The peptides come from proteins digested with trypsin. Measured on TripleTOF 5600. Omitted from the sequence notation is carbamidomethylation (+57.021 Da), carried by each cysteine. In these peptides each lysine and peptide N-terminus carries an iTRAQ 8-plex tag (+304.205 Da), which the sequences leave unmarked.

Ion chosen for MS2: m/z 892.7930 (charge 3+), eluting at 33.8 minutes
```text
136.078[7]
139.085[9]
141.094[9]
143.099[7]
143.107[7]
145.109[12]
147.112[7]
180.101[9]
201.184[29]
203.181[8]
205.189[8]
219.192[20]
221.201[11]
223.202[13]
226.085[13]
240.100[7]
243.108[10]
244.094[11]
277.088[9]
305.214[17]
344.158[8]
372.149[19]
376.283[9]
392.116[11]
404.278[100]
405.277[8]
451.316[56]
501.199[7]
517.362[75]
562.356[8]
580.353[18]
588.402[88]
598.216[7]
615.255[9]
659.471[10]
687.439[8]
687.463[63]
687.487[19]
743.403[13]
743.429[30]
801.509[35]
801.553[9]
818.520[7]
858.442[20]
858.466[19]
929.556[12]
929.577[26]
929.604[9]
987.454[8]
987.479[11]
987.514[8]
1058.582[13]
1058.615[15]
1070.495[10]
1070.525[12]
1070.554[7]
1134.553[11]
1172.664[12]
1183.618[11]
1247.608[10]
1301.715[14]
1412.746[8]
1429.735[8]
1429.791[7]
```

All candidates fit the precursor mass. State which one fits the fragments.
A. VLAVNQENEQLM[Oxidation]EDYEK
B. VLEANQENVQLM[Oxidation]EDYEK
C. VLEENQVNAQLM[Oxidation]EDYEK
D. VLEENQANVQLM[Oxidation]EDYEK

A, peptide VLAVNQENEQLM[Oxidation]EDYEK. Matched b and y ions stand at 16 for A, 10 for B, 10 for C and 10 for D.

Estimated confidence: secure
Labelled peaks: 451.316 y_1; 580.353 y_2; 743.429 y_3; 858.442 y_4; 987.479 y_5; 1247.608 y_7; 404.278 b_1; 517.362 b_2; 588.402 b_3; 687.463 b_4; 801.509 b_5; 929.577 b_6; 1058.615 b_7; 1172.664 b_8; 1301.715 b_9; 1429.735 b_10; 562.356 y_2-H2O; 1070.525 y_6-CH4SO; 1412.746 b_10-NH3; 376.283 a_1; 659.471 a_4; 243.108 internal NQ; 372.149 internal NQE; 136.078 imm(Y)